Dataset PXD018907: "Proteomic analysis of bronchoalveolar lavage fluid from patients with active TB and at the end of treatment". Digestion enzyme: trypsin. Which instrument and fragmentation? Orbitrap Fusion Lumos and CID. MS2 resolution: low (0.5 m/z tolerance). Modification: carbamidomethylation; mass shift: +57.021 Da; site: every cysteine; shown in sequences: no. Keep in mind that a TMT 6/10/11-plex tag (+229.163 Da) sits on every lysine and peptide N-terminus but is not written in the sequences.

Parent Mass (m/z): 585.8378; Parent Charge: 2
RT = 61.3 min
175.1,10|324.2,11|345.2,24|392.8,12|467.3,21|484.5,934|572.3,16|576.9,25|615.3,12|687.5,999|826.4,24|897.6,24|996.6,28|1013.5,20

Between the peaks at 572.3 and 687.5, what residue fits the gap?
The gap equals 115.2 and corresponds to aspartate (D), which has a residue mass of 115.0.

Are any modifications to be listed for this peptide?
No, none to report.

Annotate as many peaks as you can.
175.1 [y1], 345.2 [b1], 467.3 [y4-NH3], 484.5 [y4], 572.3 [b4], 576.9 [precursor-H2O 2+], 687.5 [b5], 826.4 [y8], 897.6 [b7], 996.6 [b8]

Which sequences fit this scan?
DGGIDPLVR, firm, 99%

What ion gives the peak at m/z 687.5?
That peak, m/z 687.5, is b5: the first 5 residues (DGGID), charge 1+.

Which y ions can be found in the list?
y1, y4 and y8.